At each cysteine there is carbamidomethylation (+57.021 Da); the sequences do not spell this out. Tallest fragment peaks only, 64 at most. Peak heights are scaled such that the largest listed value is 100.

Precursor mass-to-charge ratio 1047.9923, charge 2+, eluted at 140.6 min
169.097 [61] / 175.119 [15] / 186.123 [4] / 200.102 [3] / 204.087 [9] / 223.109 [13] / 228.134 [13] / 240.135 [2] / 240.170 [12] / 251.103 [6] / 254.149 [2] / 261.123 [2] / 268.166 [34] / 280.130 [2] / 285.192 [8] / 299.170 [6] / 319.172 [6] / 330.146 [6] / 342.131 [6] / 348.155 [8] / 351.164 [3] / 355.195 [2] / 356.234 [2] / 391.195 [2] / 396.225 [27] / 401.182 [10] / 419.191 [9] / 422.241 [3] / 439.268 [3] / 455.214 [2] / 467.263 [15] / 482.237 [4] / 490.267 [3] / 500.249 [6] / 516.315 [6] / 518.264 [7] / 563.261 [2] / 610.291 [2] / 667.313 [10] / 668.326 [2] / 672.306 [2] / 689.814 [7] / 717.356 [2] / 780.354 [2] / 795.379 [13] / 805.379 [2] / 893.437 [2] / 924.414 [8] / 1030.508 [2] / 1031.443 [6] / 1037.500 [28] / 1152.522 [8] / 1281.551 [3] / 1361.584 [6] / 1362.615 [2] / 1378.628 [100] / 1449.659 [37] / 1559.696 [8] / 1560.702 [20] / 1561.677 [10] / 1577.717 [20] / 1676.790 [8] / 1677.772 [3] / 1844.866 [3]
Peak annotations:
y1 175.12
y3 319.17
y4 482.24
y5 610.29
y6 667.31
y7 795.38
y8 924.41
y9 1037.50
y10 1152.52
y11 1281.55
y12 1378.63
y12(2+) 689.81
y13 1449.66
y14 1577.72
y15 1676.79
y17 1844.87
b2 251.10
b3 348.16
b4 419.19
b5 518.26
b7 717.36
y12-17 1361.58
y14-18 1559.70
y14-17 1560.70
y14-18(2+) 780.35
b3-18 330.15
b4-18 401.18
b5-18 500.25
a2 223.11
a4 391.20
a5 490.27
internal PA 169.10
internal QA 200.10
internal VQ 228.13
internal YP 261.12
internal PAV 268.17
internal AVQ 299.17
internal PED 342.13
internal PAVQ 396.23
internal PEDL 455.21
internal PAVQA 467.26
Top hit: SYPAVQAPEDLEQGQYGSR
Posterior probability: 0.99
Next best: none close
Modifications: none
Calculated monoisotopic mass: 2093.9654 Da
Precursor mass error: +2.2 ppm
Intensity explained: 86%
Bonds covered: 16 of 18
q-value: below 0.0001
Taxon: Felis catus
Residues whose order the peaks leave open: S1-Y2, G17-S18

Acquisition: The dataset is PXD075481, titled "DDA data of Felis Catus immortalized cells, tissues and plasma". The sample was obtained from Felis catus. Tissue homogenized in 8 M urea, reduced (TCEP), alkylated (iodoacetamide), trypsin digested, C18 cleaned; nanoLC DDA on Q Exactive HF, mostly 4 h gradients, three replicate runs per tissue. Experimental condition: material: brain tissue; health: healthy. Digestion: trypsin. Fragmentation by HCD; spectra measured on Q Exactive HF.